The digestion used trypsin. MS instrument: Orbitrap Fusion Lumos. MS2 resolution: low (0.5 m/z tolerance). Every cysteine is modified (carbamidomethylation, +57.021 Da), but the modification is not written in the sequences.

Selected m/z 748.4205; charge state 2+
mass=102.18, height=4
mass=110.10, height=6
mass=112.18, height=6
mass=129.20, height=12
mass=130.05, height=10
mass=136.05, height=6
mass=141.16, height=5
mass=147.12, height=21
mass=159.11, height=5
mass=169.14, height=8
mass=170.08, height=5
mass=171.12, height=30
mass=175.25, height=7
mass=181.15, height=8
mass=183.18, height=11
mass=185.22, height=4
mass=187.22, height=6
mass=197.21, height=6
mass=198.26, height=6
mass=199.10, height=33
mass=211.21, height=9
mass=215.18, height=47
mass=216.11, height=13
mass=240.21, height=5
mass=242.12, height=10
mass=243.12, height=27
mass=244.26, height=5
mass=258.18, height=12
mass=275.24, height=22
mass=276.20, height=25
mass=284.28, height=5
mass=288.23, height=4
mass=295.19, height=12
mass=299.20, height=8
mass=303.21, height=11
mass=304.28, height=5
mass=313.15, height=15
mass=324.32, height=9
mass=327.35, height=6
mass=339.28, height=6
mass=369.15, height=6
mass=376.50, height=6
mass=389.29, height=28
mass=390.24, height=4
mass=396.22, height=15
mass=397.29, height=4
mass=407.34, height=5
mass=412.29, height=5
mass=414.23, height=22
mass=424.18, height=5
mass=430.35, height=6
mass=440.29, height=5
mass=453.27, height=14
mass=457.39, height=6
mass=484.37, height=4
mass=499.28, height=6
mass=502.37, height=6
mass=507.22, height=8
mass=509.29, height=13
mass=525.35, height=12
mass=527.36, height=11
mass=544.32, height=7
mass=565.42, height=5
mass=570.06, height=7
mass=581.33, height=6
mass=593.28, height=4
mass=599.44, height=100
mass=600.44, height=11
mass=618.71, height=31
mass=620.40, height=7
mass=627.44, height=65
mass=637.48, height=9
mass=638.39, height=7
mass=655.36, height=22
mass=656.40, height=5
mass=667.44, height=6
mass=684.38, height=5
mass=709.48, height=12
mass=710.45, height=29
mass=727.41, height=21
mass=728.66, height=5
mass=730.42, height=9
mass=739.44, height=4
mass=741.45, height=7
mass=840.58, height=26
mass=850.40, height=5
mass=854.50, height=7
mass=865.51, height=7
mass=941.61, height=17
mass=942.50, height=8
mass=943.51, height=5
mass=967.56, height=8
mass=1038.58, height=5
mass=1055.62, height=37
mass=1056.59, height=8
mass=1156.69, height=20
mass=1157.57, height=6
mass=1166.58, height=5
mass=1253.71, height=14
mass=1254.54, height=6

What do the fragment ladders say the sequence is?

For precursor m/z 748.4205 and charge 2+: neutral mass 1494.826 Da.

y-ion series, C-terminus onward, starting at 19.018 (water plus a proton):
y1 147.12: +128.10 = K/Q
y2 276.20: +129.08 = E
y3 389.29: +113.09 = L/I
y4 502.37: +113.08 = L/I
y5 599.44: +97.07 = P
y6 727.41: +127.97 = K/Q
y7 840.58: +113.17 = L/I
y8 941.61: +101.03 = T
y9 1055.62: +114.01 = N
y10 1156.69: +101.07 = T
y11 1253.71: +97.02 = P
The whole peptide (MH+) lies 242.12 above the last y ion, matching a mass that would fit E + L/I, or K/Q + N

Take a proton (1.007) as the start and read the b series from the N-terminus:
b2 243.12: +242.11 = a mass that would fit E + L/I, or K/Q + N
b? 656.40: +413.28 = a gap that this step does not resolve

These singly charged ions give only part of the sequence: {242.11}PTNTL(K/Q)PLLE(K/Q). Mass does not tell L from I, so L stands for either.

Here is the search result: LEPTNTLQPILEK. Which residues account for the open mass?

LE weighs 242.127, for the gap of 242.11.
Total: 1494.829 Da calculated, 1494.826 Da from the precursor.

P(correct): 0.99
Peaks accounted for:
- y5, 599.44
- y11 2+, 627.44
- a2, 215.18
- y9, 1055.62
- y6-NH3, 710.45
- y3, 389.29
- b2, 243.12
- y7, 840.58
- y2, 276.20
- y1, 147.12
- y6, 727.41
- y10, 1156.69
- y8, 941.61
- y11, 1253.71
- y1-H2O, 129.20
- y6-H2O, 709.48
- y2-H2O, 258.18
- a5, 527.36
- y5 isotope, 600.44
- y9 isotope, 1056.59
- y8 isotope, 942.50
- a7, 741.45
- y5-H2O, 581.33
- y10 isotope, 1157.57
- y11 isotope, 1254.54
- y4, 502.37
- b6, 656.40
- y9-NH3, 1038.58
- y4-H2O, 484.37
- p-H2O 2+, 739.44
- y3 isotope, 390.24